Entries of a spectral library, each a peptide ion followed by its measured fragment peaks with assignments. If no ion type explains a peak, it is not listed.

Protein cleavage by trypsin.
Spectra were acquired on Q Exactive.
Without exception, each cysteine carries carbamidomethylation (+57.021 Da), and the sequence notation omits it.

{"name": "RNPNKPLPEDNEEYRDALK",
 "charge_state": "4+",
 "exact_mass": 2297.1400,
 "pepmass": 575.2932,
 "mz_values": [610.341, 1478.669, 482.247, 271.151, 820.468, 593.314, 792.485, 765.428, 592.331, 1252.579, 254.124, 1235.554, 354.201, 1005.492, 894.461, 454.253, 569.273, 297.160],
 "intensity_values": [999, 922, 513, 507, 423, 321, 199, 185, 177, 149, 137, 137, 131, 128, 117, 101, 96, 86],
 "annotation": ["b5", "y12", "b4", "b2", "b7", "b5-NH3", "a7", "y6", "b5-H2O", "y10", "b2-NH3", "y10-NH3", "b6 2+", "y8-H2O", "y7", "a4", "y9 2+", "b5-NH3 2+"]}
Confidence: 0.99